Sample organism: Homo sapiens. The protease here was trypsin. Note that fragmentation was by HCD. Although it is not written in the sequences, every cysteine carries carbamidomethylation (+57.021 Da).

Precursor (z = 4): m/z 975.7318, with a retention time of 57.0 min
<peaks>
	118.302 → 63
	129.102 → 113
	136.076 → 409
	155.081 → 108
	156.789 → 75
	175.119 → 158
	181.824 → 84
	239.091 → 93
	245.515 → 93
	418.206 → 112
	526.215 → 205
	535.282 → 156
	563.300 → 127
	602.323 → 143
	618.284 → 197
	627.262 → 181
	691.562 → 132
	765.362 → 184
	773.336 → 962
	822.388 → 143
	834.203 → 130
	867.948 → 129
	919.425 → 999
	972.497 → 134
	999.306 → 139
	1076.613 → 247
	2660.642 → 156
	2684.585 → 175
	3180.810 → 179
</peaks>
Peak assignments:
175.119  y1 +R
418.206  y3 +EN
618.284  y5 +AE
765.362  y6 +F
822.388  y7 +G
919.425  y8 +P
773.336  y14²⁺
155.081  internal-PG
526.215  internal-PPDTD
627.262  internal-PPDTDT
136.076  imm Y
Leading candidate: GLAEALQMEVKPYNVYITVAYPPDTDTPGFAEENR at M+1
Probability correct: 60%
Runners-up: other, 40%